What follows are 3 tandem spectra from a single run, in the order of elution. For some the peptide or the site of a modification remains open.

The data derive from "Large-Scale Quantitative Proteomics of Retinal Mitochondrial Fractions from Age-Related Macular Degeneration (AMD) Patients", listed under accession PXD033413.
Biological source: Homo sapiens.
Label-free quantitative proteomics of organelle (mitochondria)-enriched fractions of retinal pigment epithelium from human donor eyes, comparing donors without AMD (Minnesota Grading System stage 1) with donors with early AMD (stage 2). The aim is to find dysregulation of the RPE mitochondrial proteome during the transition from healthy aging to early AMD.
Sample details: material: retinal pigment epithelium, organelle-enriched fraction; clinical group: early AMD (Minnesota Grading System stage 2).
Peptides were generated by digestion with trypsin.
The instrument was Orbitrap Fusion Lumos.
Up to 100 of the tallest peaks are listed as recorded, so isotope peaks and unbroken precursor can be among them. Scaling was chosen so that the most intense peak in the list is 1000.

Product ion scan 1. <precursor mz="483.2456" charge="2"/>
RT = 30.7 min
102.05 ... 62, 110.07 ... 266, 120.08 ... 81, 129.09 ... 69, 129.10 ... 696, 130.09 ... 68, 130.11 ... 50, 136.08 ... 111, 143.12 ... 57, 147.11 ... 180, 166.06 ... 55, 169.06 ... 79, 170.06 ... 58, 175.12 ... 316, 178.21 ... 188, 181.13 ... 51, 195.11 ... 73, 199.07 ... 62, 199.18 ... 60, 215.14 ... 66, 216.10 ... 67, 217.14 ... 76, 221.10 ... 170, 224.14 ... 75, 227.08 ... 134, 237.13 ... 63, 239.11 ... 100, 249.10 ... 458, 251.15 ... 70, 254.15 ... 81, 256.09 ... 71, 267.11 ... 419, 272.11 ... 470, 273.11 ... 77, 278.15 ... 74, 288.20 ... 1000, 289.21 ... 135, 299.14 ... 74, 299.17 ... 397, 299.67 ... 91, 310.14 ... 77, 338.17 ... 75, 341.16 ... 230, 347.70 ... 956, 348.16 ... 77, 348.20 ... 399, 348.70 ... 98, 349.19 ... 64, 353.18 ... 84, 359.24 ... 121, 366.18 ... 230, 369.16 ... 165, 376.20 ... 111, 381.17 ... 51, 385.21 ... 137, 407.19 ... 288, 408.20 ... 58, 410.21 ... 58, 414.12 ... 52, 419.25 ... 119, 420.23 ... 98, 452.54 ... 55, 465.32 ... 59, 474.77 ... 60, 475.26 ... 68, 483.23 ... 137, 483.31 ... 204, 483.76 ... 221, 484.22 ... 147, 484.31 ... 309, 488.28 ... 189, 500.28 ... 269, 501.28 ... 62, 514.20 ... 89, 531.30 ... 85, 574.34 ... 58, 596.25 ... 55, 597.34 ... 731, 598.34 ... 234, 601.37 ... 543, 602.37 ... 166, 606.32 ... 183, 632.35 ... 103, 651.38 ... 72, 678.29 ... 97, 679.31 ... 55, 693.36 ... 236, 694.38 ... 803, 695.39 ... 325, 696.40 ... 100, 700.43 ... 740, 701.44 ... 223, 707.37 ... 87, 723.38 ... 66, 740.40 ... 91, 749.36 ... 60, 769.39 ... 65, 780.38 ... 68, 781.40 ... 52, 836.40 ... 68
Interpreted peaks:
175.12	y1
272.11	b2
273.11	b2 isotope
288.20	y2
289.21	y2 isotope
299.17	y5 2+
299.67	y5 2+ isotope
310.14	int PPD
341.16	a3
347.70	y6 2+
348.20	y6 2+ isotope
348.70	y6 2+ 2nd isotope
369.16	b3
407.19	int PPPD
408.20	int PPPD isotope
500.28	y4
501.28	y4 isotope
597.34	y5
598.34	y5 isotope
678.29	b6
694.38	y6
695.39	y6 isotope
696.40	y6 2nd isotope
Proposed peptide: C(+39.99)KPPPDIR - 45%; alternatively another sequence or form - 55%

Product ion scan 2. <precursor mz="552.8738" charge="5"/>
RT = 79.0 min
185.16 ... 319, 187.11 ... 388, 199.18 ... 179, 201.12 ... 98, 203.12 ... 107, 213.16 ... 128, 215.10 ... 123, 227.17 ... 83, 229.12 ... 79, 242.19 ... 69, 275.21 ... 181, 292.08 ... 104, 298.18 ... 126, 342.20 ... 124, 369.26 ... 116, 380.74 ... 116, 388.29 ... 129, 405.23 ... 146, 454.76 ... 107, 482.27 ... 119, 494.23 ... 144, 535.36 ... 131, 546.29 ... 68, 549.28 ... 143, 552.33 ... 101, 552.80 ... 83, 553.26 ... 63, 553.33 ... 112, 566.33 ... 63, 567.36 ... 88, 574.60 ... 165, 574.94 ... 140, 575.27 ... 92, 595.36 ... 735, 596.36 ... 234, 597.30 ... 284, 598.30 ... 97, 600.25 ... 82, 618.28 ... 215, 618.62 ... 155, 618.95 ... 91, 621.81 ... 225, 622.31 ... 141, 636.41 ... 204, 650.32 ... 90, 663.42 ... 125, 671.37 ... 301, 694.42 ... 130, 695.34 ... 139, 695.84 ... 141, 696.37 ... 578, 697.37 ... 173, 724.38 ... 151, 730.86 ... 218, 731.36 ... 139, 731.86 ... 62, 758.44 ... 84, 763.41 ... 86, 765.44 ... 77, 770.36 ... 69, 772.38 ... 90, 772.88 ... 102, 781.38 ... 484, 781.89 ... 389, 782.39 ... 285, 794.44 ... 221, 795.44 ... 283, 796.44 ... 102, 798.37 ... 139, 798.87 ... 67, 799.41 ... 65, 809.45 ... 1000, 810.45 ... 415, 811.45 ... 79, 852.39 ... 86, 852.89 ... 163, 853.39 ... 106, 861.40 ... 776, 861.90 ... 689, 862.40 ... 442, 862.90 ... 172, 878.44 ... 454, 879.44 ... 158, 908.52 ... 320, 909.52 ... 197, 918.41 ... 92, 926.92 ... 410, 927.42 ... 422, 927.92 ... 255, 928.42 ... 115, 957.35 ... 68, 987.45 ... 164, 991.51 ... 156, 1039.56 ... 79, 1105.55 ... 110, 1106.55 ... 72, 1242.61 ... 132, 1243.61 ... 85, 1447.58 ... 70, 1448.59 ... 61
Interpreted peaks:
185.16	a2
187.11	int VD-CO
201.12	int EV-CO
213.16	b2
215.10	int VD
229.12	int EV
242.19	int LK
275.21	y2
292.08	int MC(+57.02)
298.18	b5 2+
369.26	b3
388.29	y3
405.23	b7 2+
454.76	b8 2+
482.27	int VRPE
535.36	y4
549.28	precursor-H2O 5+
567.36	a5
574.60	y14 3+
574.94	y14 3+ isotope
575.27	y14 3+ 2nd isotope
595.36	b5
596.36	b5 isotope
618.28	y15 3+
618.62	y15 3+ isotope
618.95	y15 3+ 2nd isotope
621.81	y10 2+
622.31	y10 2+ isotope
636.41	y5
694.42	b6
695.34	y11 2+
695.84	y11 2+ isotope
730.86	y12 2+
731.36	y12 2+ isotope
731.86	y12 2+ 2nd isotope
765.44	y6
772.38	y13-H2O 2+
772.88	y13-H2O 2+ isotope
781.38	y13 2+
781.89	y13 2+ isotope
782.39	y13 2+ 2nd isotope
809.45	b7
810.45	b7 isotope
811.45	b7 2nd isotope
852.39	y14-H2O 2+
852.89	y14-NH3 2+
853.39	y14-NH3 2+ isotope
861.40	y14 2+
861.90	y14 2+ isotope
862.40	y14 2+ 2nd isotope
862.90	y14 2+ 3rd isotope
908.52	b8
909.52	b8 isotope
918.41	y15-NH3 2+
926.92	y15 2+
927.42	y15 2+ isotope
927.92	y15 2+ 2nd isotope
928.42	y15 2+ 3rd isotope
991.51	y8-NH3
1039.56	b9
1105.55	y9
1106.55	y9 isotope
1242.61	y10
1243.61	y10 isotope
Proposed peptide: LVRPEVDVMC(+57.02)TAFHD(-18.01)NEETFLKK - 85%; alternatively another sequence or form - 15%

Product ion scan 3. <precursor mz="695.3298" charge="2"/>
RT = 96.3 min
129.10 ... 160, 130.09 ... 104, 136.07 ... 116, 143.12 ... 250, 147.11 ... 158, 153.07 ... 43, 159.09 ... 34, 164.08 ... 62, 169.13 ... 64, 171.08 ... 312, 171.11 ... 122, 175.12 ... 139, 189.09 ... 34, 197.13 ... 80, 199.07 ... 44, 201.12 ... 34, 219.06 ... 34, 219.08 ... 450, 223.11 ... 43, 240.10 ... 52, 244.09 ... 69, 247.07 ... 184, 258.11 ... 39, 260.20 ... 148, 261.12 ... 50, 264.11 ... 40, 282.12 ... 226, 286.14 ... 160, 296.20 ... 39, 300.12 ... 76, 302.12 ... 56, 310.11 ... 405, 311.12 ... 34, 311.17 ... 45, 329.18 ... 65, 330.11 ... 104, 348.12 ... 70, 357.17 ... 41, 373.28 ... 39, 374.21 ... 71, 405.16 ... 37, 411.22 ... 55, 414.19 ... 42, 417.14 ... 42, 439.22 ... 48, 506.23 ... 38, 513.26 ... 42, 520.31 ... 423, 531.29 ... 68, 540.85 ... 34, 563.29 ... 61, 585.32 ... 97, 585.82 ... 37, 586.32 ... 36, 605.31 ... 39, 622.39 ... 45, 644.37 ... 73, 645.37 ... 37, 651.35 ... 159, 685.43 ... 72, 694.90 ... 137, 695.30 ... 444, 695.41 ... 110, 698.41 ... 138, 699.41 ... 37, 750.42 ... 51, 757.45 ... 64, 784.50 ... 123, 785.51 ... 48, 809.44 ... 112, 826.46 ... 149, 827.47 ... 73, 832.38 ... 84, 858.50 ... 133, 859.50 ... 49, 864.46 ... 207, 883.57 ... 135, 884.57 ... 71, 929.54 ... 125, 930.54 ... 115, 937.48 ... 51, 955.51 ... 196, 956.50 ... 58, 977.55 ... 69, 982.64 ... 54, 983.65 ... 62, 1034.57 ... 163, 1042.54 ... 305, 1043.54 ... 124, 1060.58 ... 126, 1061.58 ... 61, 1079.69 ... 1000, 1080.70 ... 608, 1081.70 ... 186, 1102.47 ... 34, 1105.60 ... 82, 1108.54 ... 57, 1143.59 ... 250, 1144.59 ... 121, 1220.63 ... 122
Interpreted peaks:
129.10	y1-H2O
130.09	y1-NH3
147.11	y1
219.08	a2
247.07	b2
260.20	y2
330.11	b3-H2O
348.12	b3
373.28	y3
417.14	b4-H2O
439.22	int LD(-18.01)DI
513.26	y9-NH3 2+
563.29	y10-H2O 2+
585.32	y5
698.41	y6
699.41	y6 isotope
809.44	y7-NH3
826.46	y7
827.47	y7 isotope
955.51	y8
956.50	y8 isotope
1042.54	y9
1043.54	y9 isotope
1143.59	y10
1144.59	y10 isotope
Proposed peptide: DMTSEQLD(-18.01)DILK - 45%; alternatively DMTSEQLDD(-18.01)ILK - 45%